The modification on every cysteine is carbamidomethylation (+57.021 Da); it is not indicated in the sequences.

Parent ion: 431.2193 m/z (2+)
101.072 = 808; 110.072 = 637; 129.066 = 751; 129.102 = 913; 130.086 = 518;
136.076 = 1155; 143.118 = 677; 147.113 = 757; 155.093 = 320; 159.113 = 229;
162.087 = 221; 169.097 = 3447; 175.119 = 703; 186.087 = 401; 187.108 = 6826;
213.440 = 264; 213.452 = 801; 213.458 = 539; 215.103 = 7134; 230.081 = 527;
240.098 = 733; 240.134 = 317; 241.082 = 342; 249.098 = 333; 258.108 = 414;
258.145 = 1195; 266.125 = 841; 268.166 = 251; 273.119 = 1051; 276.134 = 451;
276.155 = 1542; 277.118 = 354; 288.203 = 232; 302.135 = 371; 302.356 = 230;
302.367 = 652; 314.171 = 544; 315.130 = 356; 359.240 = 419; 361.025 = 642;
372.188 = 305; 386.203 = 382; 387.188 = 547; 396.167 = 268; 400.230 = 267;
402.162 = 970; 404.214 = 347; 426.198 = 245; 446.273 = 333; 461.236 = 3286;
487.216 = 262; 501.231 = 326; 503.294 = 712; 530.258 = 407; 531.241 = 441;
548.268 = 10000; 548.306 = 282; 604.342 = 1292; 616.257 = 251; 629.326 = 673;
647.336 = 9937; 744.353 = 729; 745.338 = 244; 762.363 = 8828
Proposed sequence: VDVSGQEK
Probability correct: 99%
Other possibilities: none found
Modified residues: none
Chemical formula: C35H60N10O15
Precursor mass error: +0.1 ppm
Cleavages seen: 7 of 7
Species: Legionella pneumophila
Peak identities: 548.268 y5; 647.336 y6; 762.363 y7; 215.103 b2; 187.108 a2; 461.236 y4; 276.155 y2; 258.145 y2-H2O; 273.119 internal SGQ; 402.162 internal SGQE; 129.102 y1-H2O; 266.125 y5-NH3++; 101.072 Q immonium; 147.113 y1; 240.098 internal QE-H2O; 744.353 y7-H2O; 629.326 y6-H2O; 387.188 y3-NH3; 314.171 b3; 130.086 y1-NH3; 531.241 y5-NH3; 258.108 internal QE; 530.258 y5-H2O; 186.087 internal GQ; 386.203 y3-H2O; 302.135 internal DVS; 315.130 internal GQE; 404.214 y3; 372.188 internal VSGQ; 745.338 y7-NH3

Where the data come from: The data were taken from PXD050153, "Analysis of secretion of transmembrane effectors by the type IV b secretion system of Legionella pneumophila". The sample was obtained from Legionella pneumophila. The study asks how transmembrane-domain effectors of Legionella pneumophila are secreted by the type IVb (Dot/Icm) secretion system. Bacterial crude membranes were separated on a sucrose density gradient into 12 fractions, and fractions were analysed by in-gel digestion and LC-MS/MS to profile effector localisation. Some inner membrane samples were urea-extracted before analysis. Proteins were subjected to digestion with trypsin. Tandem mass spectra were obtained on Q Exactive by means of HCD fragmentation.